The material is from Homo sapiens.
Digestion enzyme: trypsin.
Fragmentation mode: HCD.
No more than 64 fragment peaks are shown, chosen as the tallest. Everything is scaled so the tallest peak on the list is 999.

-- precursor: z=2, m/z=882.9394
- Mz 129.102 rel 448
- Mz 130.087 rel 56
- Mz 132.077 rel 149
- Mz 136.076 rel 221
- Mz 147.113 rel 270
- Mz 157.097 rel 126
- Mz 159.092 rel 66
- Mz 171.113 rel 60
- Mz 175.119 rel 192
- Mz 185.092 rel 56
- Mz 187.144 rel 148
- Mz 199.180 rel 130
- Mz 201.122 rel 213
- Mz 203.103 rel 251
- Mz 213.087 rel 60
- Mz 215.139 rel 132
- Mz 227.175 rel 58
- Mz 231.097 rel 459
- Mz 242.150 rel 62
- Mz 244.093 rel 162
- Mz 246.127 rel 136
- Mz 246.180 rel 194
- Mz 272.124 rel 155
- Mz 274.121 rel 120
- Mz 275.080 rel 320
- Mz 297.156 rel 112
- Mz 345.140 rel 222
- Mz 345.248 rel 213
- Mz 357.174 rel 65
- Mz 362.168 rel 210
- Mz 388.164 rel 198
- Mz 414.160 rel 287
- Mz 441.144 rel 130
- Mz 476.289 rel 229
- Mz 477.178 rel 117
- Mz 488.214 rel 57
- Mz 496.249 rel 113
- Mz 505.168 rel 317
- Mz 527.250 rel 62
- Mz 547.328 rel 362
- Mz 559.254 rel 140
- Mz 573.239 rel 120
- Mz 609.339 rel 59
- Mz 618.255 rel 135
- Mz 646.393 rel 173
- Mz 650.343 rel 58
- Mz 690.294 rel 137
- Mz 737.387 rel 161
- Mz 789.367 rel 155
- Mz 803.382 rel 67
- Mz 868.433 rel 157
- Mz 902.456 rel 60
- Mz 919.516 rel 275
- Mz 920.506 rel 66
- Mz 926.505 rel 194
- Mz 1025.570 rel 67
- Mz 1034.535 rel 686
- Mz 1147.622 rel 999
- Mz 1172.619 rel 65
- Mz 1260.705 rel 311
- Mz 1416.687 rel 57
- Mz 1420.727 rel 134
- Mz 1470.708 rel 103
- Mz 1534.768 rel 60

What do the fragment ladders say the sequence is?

The precursor's neutral mass is 1763.864 Da, given m/z 882.9394 and charge 2+.

y ions read from the C-terminal end; the starting point is water plus a proton (19.018):
y1 147.113: +128.095 = K
y2 246.180: +99.067 = V
y3 345.248: +99.068 = V
y4 476.289: +131.041 = M
y5 547.328: +71.039 = A
y6 646.393: +99.065 = V
y8 919.516: +273.123 = a gap that may be C(+57.02) + L/I, or S + W (this step gives no order)
y9 1034.535: +115.019 = D
y10 1147.622: +113.087 = L/I
y11 1260.705: +113.083 = L/I
y12 1420.727: +160.022 = C(+57.02)
y13 1534.768: +114.041 = N
The whole peptide (MH+) lies 230.10 above the last y ion, matching a gap that may be E + T, or M + V (this step gives no order)

b fragments, read from the N-terminus, starting with one proton (1.007):
b2 231.097: +230.090 = a gap that may be E + T, or M + V (this step gives no order)
b3 345.140: +114.043 = N
b4 505.168: +160.028 = C(+57.02)
b5 618.255: +113.087 = L/I

That gives [gap 230.090]NC(cam)LLD[gap 273.123]VAMVVK; these steps do not settle the rest. Mass does not tell L from I, so L stands for either.

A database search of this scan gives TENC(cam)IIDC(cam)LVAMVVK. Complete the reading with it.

TE accounts for the 230.090 gap (calc. 230.090).
C(cam)L accounts for the 273.123 gap (calc. 273.115).
Peptide mass: 1763.862 Da (calculated).

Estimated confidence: very strong
Explained peaks:
y10: 1147.62
y9: 1034.54
b2: 231.10
y1-H2O: 129.10
y5: 547.33
int(NC(cam)): 275.08
b4: 505.17
y11: 1260.71
y8: 919.52
y1: 147.11
a2: 203.10
y4: 476.29
b3: 345.14
y3: 345.25
int(NC(cam)I): 388.16
y2: 246.18
y6: 646.39
int(EN): 244.09
int(C(cam)I-CO): 246.13
b5: 618.26
y12: 1420.73
int(II-CO): 199.18
int(C(cam)I): 274.12
a4: 477.18
int(VA): 171.11
b2-H2O: 213.09
y13: 1534.77
int(II): 227.18
int(DC(cam)LV): 488.21
y1-NH3: 130.09